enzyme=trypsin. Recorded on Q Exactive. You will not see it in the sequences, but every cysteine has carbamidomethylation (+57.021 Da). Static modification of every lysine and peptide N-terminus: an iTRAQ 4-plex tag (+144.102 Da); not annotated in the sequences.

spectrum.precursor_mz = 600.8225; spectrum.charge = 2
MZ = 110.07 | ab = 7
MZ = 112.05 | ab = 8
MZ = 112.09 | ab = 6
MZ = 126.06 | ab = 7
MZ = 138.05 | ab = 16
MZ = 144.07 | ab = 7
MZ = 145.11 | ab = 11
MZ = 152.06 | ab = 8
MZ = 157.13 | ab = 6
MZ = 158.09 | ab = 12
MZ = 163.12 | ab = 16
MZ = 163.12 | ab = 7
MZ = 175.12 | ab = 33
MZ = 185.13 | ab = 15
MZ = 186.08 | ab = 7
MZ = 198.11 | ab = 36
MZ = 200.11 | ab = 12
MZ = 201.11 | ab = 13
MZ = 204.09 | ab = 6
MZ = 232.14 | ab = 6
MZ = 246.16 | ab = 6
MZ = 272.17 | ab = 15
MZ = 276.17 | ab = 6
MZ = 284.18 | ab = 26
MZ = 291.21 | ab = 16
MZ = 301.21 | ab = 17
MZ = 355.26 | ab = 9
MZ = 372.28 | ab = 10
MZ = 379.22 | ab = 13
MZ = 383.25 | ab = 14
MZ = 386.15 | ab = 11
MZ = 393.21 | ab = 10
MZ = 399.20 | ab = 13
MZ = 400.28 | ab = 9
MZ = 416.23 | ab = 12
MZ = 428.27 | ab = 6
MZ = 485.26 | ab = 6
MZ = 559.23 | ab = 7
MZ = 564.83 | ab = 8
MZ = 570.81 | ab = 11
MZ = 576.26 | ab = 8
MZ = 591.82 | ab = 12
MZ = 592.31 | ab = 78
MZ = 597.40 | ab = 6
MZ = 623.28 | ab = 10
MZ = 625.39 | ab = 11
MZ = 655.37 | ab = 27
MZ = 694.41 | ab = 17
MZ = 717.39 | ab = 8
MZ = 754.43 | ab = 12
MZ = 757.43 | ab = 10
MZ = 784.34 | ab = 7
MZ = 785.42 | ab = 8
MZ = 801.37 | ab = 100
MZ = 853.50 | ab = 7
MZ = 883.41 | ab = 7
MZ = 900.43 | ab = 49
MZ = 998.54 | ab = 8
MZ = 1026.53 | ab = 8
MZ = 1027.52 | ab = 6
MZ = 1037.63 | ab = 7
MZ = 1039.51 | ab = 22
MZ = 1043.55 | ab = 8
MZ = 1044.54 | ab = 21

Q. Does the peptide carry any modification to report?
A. No reportable modification.

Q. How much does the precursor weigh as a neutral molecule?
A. First m/z − 1.00728, then × 2: 1199.630 Da.

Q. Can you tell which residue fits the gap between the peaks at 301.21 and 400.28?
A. A gap of 99.07 fits valine (V), residue mass 99.07.

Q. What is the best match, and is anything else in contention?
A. {"RVPQCPSGR": "confident"}

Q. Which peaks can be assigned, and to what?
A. 801.37 [y7]; 592.31 [precursor-17(2+)]; 900.43 [y8]; 175.12 [y1]; 301.21 [b1]; 383.25 [b2-17]; 399.20 [y4-17]; 591.82 [precursor-18(2+)]; 416.23 [y4]; 158.09 [y1-17]; 625.39 [b4]; 386.15 [internal PQC]; 145.11 [cleaved tag]; 372.28 [a2]; 757.43 [a5]; 393.21 [b5(2+)]; 400.28 [b2]; 576.26 [y5]; 1026.53 [b8]; 998.54 [a8]; 785.42 [b5]; 784.34 [y7-17]; 559.23 [y5-17]; 883.41 [y8-17]; 112.09 [R-17 immonium]; 597.40 [a4]; 232.14 [y2]; 485.26 [b7(2+)]

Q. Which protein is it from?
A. Proteasomal ubiquitin receptor ADRM1 (Adrm1, Q9JKV1), residues 84 to 92 (other genes whose proteins hold it: 1).